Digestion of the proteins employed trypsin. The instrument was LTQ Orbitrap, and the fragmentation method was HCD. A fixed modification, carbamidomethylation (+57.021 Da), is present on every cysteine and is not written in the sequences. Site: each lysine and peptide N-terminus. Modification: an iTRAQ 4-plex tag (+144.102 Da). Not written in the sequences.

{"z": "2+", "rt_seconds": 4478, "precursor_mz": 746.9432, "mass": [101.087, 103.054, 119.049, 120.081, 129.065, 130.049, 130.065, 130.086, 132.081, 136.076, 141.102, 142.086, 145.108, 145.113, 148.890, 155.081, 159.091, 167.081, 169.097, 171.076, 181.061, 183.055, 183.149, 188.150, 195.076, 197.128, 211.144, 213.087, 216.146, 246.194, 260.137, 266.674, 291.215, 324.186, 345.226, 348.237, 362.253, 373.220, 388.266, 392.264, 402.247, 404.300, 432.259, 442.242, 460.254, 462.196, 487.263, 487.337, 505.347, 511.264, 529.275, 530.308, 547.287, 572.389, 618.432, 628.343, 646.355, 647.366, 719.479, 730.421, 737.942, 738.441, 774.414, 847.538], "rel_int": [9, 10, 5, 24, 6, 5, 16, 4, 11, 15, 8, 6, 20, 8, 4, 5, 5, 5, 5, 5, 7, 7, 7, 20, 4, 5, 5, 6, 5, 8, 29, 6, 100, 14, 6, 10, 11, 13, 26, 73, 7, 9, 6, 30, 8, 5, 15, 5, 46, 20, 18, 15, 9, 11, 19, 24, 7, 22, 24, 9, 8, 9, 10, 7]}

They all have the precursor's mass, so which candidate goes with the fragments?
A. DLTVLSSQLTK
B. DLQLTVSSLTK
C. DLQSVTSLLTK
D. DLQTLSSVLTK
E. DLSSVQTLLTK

E, i.e. DLSSVQTLLTK.

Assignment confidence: 99%
Interpreted peaks: 145.108 [intact tag]; 260.137 [b1]; 291.215 [y1]; 345.226 [a2]; 373.220 [b2]; 392.264 [y2]; 432.259 [a3]; 442.242 [b3-H2O]; 460.254 [b3]; 487.337 [y3-H2O]; 505.347 [y3]; 529.275 [b4-H2O]; 547.287 [b4]; 618.432 [y4]; 628.343 [b5-H2O]; 646.355 [b5]; 719.479 [y5]; 737.942 [parent-H2O^2]; 738.441 [parent-NH3^2]; 774.414 [b6]; 847.538 [y6]